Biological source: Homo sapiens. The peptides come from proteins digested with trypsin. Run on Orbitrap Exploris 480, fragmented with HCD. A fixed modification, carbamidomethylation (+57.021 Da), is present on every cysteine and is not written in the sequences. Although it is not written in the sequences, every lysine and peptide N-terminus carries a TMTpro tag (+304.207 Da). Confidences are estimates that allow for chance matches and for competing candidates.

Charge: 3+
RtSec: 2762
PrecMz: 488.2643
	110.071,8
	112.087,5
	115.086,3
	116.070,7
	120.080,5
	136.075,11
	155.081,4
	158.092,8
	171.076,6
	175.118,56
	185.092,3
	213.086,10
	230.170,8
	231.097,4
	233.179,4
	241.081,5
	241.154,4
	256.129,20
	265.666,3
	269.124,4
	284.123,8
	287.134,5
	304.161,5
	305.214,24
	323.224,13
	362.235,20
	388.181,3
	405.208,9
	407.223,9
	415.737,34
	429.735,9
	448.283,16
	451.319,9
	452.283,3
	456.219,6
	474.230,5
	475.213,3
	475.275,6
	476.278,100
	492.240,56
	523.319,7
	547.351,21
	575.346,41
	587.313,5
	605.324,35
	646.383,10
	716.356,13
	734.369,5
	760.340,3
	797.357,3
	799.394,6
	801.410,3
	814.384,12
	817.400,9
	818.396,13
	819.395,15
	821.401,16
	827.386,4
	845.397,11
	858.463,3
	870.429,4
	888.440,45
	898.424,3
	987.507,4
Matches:
- GNVAT[-18.0106]EISTER (confidence 80%)
- GNVATE[-18.0106]ISTER (confidence 10%)
From protein: Apolipoprotein B-100 (APOB, P04114)
Explained peaks under the best match:
ion	m/z
R-17 immonium	112.087
int(AT[-18.0106])	155.081
y1-17	158.092
y1	175.118
int(T[-18.0106]E-28)	185.092
int(T[-18.0106]E)	213.086
int(TE)	231.097
int(AT[-18.0106]E)	284.123
y2-17	287.134
y2	304.161
cleaved tag	305.214
b1	362.235
y3-17	388.181
y3	405.208
a2	448.283
y4-18	474.230
y4-17	475.213
b2	476.278
y4	492.240
a3	547.351
b3	575.346
y5-18	587.313
y5	605.324
b4	646.383
y6-18	716.356
y6	734.369
y7-18	799.394
y7	817.400
b6	858.463
y8-18	870.429
y8	888.440
y9	987.507